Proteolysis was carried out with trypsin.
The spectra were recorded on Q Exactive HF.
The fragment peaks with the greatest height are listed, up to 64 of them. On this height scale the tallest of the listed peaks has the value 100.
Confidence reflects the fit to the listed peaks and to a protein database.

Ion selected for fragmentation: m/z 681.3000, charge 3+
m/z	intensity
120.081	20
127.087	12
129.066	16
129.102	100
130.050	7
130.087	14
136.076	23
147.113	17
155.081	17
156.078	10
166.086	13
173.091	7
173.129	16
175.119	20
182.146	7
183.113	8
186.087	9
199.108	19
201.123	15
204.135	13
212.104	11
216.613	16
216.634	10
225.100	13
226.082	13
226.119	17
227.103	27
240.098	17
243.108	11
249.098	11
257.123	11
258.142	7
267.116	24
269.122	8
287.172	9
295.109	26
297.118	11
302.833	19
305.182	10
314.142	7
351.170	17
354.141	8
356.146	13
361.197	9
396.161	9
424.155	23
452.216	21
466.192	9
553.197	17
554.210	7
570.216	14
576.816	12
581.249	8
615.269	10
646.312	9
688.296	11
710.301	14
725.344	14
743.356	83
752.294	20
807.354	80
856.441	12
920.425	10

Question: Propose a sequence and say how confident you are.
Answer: M[+15.9949]FEEQANQQIPEETM[+15.9949]GK
Match probability: 99%

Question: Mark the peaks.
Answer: Imm-F (120.081) | y1-18 (129.102) | y1-17 (130.087) | y1 (147.113) | y2 (204.135) | a2 (267.116) | y3-64 (287.172) | b2 (295.109) | y3 (351.170) | int. PEE (356.146) | a3 (396.161) | b3 (424.155) | y4 (452.216) | b4 (553.197) | y5 (581.249) | b6-64 (688.296) | y6 (710.301) | y7-64 (743.356) | b6 (752.294) | y7 (807.354) | y8-64 (856.441) | y8 (920.425)